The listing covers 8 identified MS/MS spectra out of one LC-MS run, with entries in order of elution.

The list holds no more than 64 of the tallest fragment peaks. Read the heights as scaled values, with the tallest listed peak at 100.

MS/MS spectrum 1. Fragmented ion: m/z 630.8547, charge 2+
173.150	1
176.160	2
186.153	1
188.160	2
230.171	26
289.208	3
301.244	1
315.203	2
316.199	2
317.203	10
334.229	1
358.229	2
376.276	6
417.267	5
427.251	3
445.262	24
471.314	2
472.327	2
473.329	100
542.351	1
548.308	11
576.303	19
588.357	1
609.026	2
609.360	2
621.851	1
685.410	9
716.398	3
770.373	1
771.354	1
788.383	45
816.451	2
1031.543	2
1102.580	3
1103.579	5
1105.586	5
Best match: [+229.1629]-SQMPDPK[+229.1629]
Chance of being right: 99%
Precursor neutral mass: 1259.695 Da
Fragment annotation: 230.171 (whole tag) | 289.208 (a1) | 317.203 (b1) | 376.276 (y1) | 417.267 (a2) | 427.251 (b2-H2O) | 445.262 (b2) | 473.329 (y2) | 548.308 (a3) | 576.303 (b3) | 588.357 (y3) | 621.851 (precursor-H2O++) | 685.410 (y4) | 770.373 (b5-H2O) | 771.354 (b5-NH3) | 788.383 (b5) | 816.451 (y5)

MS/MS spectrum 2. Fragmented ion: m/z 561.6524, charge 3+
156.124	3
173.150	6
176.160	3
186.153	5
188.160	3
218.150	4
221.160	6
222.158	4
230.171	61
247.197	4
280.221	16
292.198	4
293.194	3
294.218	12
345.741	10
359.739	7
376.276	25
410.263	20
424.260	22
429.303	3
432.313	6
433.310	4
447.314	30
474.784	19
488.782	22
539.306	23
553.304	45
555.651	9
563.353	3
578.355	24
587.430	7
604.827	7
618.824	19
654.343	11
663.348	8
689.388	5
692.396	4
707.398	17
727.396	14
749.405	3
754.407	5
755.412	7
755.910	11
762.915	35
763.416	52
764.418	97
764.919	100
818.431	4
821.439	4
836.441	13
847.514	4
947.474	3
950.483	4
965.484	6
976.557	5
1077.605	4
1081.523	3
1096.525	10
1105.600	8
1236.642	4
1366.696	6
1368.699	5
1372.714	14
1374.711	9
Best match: [+229.1629]-K[+229.1629]MEEEMAK[+229.1629]
Chance of being right: 99%
Precursor neutral mass: 1681.935 Da
Fragment annotation: 230.171 (whole tag) | 294.218 (b1++) | 359.739 (b2++) | 376.276 (y1) | 424.260 (b3++) | 429.303 (y2-H2O) | 447.314 (y2) | 488.782 (b4++) | 553.304 (b5++) | 555.651 (precursor-H2O+++) | 578.355 (y3) | 587.430 (b1) | 618.824 (b6++) | 654.343 (b7++) | 689.388 (y4-H2O) | 707.398 (y4) | 818.431 (y5-H2O) | 836.441 (y5) | 847.514 (b3) | 947.474 (y6-H2O) | 965.484 (y6) | 976.557 (b4) | 1077.605 (a5) | 1096.525 (y7) | 1105.600 (b5) | 1236.642 (b6)

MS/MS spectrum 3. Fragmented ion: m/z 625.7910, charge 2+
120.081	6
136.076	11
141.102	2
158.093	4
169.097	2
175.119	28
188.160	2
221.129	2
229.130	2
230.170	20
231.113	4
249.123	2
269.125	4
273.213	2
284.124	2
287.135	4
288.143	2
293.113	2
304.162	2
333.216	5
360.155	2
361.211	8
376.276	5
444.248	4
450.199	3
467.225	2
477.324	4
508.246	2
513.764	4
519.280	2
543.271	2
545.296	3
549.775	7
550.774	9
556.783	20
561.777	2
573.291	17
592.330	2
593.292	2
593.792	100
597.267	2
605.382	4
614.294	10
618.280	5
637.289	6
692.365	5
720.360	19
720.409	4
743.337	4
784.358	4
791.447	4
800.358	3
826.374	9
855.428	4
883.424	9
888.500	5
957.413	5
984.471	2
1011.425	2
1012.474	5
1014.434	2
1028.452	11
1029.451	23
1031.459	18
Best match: [+229.1629]-MM[+15.9949]EFYER
Chance of being right: 95%
Organism: Drosophila melanogaster; Precursor neutral mass: 1249.567 Da
Fragment annotation: 120.081 (immonium F) | 136.076 (immonium Y) | 158.093 (y1-NH3) | 175.119 (y1) | 230.170 (whole tag) | 287.135 (y2-NH3) | 304.162 (y2) | 333.216 (a1) | 361.211 (b1) | 444.248 (b2-CH4SO) | 450.199 (y3-NH3) | 467.225 (y3) | 508.246 (b2) | 573.291 (b3-CH4SO) | 593.792 (precursor-CH4SO++) | 597.267 (y4-NH3) | 614.294 (y4) | 637.289 (b3) | 720.360 (b4-CH4SO) | 743.337 (y5) | 784.358 (b4) | 826.374 (y6-CH4SO) | 883.424 (b5-CH4SO)

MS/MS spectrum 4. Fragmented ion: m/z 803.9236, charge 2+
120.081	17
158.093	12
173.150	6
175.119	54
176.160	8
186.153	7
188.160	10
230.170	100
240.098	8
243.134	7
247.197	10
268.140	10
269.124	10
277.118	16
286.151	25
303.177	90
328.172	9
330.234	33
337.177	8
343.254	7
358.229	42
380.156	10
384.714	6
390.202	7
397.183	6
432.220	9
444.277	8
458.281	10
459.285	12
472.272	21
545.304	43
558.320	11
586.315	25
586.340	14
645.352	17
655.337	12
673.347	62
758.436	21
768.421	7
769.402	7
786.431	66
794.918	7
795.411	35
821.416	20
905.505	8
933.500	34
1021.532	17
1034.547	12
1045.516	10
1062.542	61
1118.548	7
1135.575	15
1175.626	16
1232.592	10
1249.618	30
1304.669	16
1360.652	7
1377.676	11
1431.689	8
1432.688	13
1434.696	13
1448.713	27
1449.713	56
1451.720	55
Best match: [+229.1629]-QNNSIFELEQR
Chance of being right: 99%
Organism: Drosophila melanogaster; Precursor neutral mass: 1605.833 Da
Fragment annotation: 120.081 (immonium F) | 158.093 (y1-NH3) | 175.119 (y1) | 230.170 (whole tag) | 243.134 (internal EL) | 277.118 (internal FE) | 286.151 (y2-NH3) | 303.177 (y2) | 330.234 (a1) | 358.229 (b1) | 390.202 (internal IFE) | 432.220 (y3) | 444.277 (a2) | 472.272 (b2) | 545.304 (y4) | 558.320 (a3) | 586.315 (b3) | 645.352 (a4) | 655.337 (b4-H2O) | 673.347 (b4) | 758.436 (a5) | 768.421 (b5-H2O) | 769.402 (b5-NH3) | 786.431 (b5) | 794.918 (precursor-H2O++) | 795.411 (precursor-NH3++) | 821.416 (y6) | 905.505 (a6) | 933.500 (b6) | 1021.532 (y8) | 1034.547 (a7) | 1045.516 (b7-NH3) | 1062.542 (b7) | 1118.548 (y9-NH3) | 1135.575 (y9) | 1175.626 (b8) | 1232.592 (y10-NH3) | 1249.618 (y10) | 1304.669 (b9)

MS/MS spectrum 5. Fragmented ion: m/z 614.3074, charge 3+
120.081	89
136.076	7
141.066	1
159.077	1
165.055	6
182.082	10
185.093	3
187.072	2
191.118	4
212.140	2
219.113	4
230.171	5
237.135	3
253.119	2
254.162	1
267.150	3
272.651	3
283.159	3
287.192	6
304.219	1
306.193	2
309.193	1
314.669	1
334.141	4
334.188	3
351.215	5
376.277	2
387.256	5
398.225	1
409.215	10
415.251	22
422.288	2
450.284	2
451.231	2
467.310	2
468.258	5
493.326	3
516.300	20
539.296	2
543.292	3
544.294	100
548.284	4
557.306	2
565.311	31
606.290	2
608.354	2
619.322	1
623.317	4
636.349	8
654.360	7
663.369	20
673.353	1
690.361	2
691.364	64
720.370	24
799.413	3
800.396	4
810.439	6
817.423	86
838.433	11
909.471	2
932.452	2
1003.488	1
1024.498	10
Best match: [+229.1629]-GQEFFADPPRVDAY
Chance of being right: 99%
Organism: Drosophila melanogaster; Precursor neutral mass: 1839.900 Da
Fragment annotation: 120.081 (immonium F) | 136.076 (immonium Y) | 159.077 (internal AD-CO) | 182.082 (y1) | 187.072 (internal AD) | 191.118 (internal FA-CO) | 219.113 (internal FA) | 230.171 (whole tag) | 253.119 (y2) | 254.162 (internal PR) | 287.192 (b1) | 334.141 (internal FAD) | 351.215 (internal PPR) | 387.256 (a2) | 398.225 (b2-NH3) | 409.215 (y7++) | 415.251 (b2) | 450.284 (internal PPRV) | 468.258 (internal PRVD) | 516.300 (a3) | 539.296 (internal PRVDA) | 544.294 (b3) | 565.311 (internal PPRVD) | 606.290 (y5-NH3) | 623.317 (y5) | 636.349 (internal PPRVDA) | 663.369 (a4) | 673.353 (b4-H2O) | 691.364 (b4) | 720.370 (y6) | 799.413 (y7-H2O) | 800.396 (y7-NH3) | 810.439 (a5) | 817.423 (y7) | 838.433 (b5) | 909.471 (b6) | 932.452 (y8) | 1003.488 (y9) | 1024.498 (b7)

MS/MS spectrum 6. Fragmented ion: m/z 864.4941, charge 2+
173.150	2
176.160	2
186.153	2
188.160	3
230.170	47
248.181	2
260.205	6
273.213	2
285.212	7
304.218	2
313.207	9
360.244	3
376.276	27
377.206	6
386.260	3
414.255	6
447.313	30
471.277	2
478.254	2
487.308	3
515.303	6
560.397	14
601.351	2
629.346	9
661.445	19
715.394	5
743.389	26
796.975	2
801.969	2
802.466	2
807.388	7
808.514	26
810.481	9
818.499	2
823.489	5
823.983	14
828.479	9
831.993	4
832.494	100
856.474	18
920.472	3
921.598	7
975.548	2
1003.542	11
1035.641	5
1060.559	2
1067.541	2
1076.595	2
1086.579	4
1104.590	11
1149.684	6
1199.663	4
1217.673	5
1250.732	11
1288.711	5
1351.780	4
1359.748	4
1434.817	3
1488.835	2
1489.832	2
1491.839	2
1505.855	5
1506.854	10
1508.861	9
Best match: [+229.1629]-M[+15.9949]TTNNIFTIAK[+229.1629]
Chance of being right: 99%
Organism: Drosophila melanogaster; Precursor neutral mass: 1726.974 Da
Fragment annotation: 230.170 (whole tag) | 376.276 (y1) | 377.206 (b1) | 414.255 (b2-CH4SO) | 447.313 (y2) | 478.254 (b2) | 515.303 (b3-CH4SO) | 560.397 (y3) | 629.346 (b4-CH4SO) | 661.445 (y4) | 743.389 (b5-CH4SO) | 807.388 (b5) | 808.514 (y5) | 832.494 (precursor-CH4SO++) | 856.474 (b6-CH4SO) | 920.472 (b6) | 921.598 (y6) | 1003.542 (b7-CH4SO) | 1035.641 (y7) | 1067.541 (b7) | 1104.590 (b8-CH4SO) | 1149.684 (y8) | 1217.673 (b9-CH4SO) | 1250.732 (y9) | 1288.711 (b10-CH4SO) | 1351.780 (y10)

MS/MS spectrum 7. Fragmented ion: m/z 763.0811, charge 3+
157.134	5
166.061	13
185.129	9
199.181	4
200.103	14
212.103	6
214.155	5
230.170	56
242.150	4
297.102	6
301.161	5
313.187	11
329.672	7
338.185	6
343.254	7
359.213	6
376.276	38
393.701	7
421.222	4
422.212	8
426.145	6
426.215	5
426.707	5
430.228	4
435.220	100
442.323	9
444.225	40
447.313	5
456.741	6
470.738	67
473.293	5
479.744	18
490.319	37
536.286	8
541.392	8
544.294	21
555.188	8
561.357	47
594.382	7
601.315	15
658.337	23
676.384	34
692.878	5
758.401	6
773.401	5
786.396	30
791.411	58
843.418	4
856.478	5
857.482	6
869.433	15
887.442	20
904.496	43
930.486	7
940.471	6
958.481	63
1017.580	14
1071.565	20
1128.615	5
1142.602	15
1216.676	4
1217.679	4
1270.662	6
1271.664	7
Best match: [+229.1629]-EGQGGQTALAQLLDDANK[+229.1629]
Chance of being right: 99%
Organism: Drosophila melanogaster; Precursor neutral mass: 2286.221 Da
Fragment annotation: 157.134 (internal AL-CO) | 185.129 (internal AL) | 200.103 (internal AQ) | 214.155 (internal QL-CO) | 230.170 (whole tag) | 242.150 (internal QL) | 313.187 (internal LAQ) | 359.213 (b1) | 376.276 (y1) | 473.293 (y2-NH3) | 490.319 (y2) | 544.294 (b3) | 561.357 (y3) | 601.315 (b4) | 658.337 (b5) | 676.384 (y4) | 758.401 (a6) | 773.401 (y5-H2O) | 786.396 (b6) | 791.411 (y5) | 869.433 (b7-H2O) | 887.442 (b7) | 904.496 (y6) | 930.486 (a8) | 940.471 (b8-H2O) | 958.481 (b8) | 1017.580 (y7) | 1071.565 (b9) | 1128.615 (y8-NH3) | 1142.602 (b10) | 1216.676 (y9) | 1217.679 (y9 isotope) | 1270.662 (b11) | 1271.664 (b11 isotope)

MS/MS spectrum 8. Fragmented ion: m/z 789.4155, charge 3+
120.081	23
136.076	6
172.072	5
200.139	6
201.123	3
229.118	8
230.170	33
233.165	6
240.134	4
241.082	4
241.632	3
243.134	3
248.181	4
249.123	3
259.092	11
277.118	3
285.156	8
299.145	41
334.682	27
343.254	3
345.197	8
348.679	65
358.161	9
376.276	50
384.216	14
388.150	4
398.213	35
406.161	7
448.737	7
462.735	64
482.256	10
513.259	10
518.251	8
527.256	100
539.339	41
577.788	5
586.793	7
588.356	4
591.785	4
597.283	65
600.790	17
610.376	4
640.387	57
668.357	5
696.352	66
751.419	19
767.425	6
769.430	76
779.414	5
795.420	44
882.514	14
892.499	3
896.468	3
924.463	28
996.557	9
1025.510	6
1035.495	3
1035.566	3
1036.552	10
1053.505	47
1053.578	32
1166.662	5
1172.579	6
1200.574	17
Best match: [+229.1629]-DHDVVEEFIGNIETYK[+229.1629]
Chance of being right: 99%
Organism: Drosophila melanogaster; Precursor neutral mass: 2365.225 Da
Fragment annotation: 120.081 (immonium F) | 136.076 (immonium Y) | 172.072 (internal GN) | 201.123 (internal VE-CO) | 229.118 (internal VE) | 230.170 (whole tag) | 241.082 (internal EE-H2O) | 241.632 (b2++) | 243.134 (internal IE) | 249.123 (internal EF-CO) | 259.092 (internal EE) | 277.118 (internal EF) | 285.156 (internal IGN) | 299.145 (b3++) | 345.197 (b1) | 348.679 (b4++) | 358.161 (internal VEE) | 376.276 (y1) | 388.150 (internal EEF-H2O) | 398.213 (b5++) | 406.161 (internal EEF) | 462.735 (b6++) | 482.256 (b2) | 518.251 (b7-H2O++) | 527.256 (b7++) | 539.339 (y2) | 591.785 (b8-H2O++) | 597.283 (b3) | 600.790 (b8++) | 640.387 (y3) | 668.357 (a4) | 696.352 (b4) | 751.419 (y4-H2O) | 767.425 (a5) | 769.430 (y4) | 795.420 (b5) | 882.514 (y5) | 896.468 (a6) | 924.463 (b6) | 996.557 (y6) | 1025.510 (a7) | 1035.495 (b7-H2O) | 1035.566 (y7-H2O) | 1036.552 (y7-NH3) | 1053.505 (b7) | 1053.578 (y7) | 1166.662 (y8) | 1172.579 (a8) | 1200.574 (b8)

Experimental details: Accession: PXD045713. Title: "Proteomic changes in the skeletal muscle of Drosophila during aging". Source species: Drosophila melanogaster. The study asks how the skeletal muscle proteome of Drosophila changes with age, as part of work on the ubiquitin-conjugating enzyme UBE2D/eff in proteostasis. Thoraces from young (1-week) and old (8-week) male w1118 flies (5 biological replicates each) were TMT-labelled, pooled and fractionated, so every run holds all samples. Conditions of this sample: run type: fraction series; strain: w1118; material: thorax (skeletal muscle), male; mixed conditions: age 1 week and 8 weeks; fraction: 13. Proteolytic enzyme: trypsin. Precursors were fragmented using HCD; instrument: Orbitrap Fusion.